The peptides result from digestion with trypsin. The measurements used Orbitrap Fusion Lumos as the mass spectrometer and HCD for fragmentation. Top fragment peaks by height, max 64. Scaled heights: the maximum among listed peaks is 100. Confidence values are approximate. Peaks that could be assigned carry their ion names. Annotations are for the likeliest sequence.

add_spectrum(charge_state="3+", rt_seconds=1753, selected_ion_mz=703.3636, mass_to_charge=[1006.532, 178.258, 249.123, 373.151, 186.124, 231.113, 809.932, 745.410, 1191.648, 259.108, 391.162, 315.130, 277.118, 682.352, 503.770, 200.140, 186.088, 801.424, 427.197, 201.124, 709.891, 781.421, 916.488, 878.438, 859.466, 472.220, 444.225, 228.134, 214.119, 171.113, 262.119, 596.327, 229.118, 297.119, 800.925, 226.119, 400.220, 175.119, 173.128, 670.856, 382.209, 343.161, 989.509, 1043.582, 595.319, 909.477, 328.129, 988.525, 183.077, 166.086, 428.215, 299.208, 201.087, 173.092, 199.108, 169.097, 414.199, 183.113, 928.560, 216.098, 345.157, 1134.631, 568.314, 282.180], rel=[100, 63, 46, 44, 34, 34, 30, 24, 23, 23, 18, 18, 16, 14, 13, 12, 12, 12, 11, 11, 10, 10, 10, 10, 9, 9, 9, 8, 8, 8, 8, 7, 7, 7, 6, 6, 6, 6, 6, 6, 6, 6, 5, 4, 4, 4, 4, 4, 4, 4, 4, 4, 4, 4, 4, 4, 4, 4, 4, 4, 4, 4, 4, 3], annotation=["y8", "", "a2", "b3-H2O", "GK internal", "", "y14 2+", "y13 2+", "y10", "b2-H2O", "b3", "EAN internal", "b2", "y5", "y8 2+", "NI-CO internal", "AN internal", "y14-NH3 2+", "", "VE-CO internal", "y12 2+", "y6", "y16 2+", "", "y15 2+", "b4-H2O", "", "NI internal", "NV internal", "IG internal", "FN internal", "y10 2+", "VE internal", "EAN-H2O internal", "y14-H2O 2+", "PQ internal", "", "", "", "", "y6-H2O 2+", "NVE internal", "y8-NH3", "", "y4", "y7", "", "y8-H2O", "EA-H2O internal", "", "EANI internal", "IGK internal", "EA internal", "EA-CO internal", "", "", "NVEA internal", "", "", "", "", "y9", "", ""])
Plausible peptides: {"EFNVEANIGKPQVSYREK": "near certain, 99%"}
Chemical formula: C93H146N26O30
Error: -0.4 ppm
Share of listed intensity explained: 76%
Backbone bonds with an ion: 12 of 17
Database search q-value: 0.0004
Order not fixed by the main ion series: E1-F2, N7-I8, Y15-K18